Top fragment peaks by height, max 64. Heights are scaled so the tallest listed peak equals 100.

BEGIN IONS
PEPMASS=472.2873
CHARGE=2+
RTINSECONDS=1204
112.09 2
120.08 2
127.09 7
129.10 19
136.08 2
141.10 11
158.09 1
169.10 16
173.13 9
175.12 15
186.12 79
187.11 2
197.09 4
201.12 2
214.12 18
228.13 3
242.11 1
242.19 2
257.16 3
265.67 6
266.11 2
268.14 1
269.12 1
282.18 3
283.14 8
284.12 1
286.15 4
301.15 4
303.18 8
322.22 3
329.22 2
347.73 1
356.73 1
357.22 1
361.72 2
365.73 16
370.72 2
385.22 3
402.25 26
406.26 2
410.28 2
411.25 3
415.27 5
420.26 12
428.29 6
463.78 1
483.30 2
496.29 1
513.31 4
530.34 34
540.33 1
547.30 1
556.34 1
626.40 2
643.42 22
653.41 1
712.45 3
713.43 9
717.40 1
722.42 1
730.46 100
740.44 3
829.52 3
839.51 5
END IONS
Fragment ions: {"R-NH3 immonium": 112.09, "y1-NH3": 158.09, "int VS-H2O": 169.10, "int SL-CO": 173.13, "y1": 175.12, "a2": 186.12, "int VS": 187.11, "b2-NH3": 197.09, "int SL": 201.12, "b2": 214.12, "int VQ": 228.13, "int LK": 242.19, "y4-NH3++": 257.16, "y4++": 265.67, "b3-H2O": 283.14, "y2-NH3": 286.15, "b3": 301.15, "y2": 303.18, "y5++": 322.22, "int SLK": 329.22, "y6-H2O++": 356.73, "y6-NH3++": 357.22, "y6++": 365.73, "y3-NH3": 385.22, "y3": 402.25, "y7-H2O++": 406.26, "y7++": 415.27, "int VSLK": 428.29, "precursor-NH3++": 463.78, "y4-NH3": 513.31, "y4": 530.34, "y5-NH3": 626.40, "y5": 643.42, "y6-H2O": 712.45, "y6-NH3": 713.43, "y6": 730.46, "y7": 829.52}
Match: NVSLKVQR
Posterior probability: 0.99
Mods: none; Explained intensity: 82%; Backbone bonds with an ion: 7 of 7; Precursor neutral mass: 942.560 Da; Residues whose order the peaks leave open: none

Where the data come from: The sample: run type: standard. Fragmentation method: HCD. These are synthetic peptides, not a digest.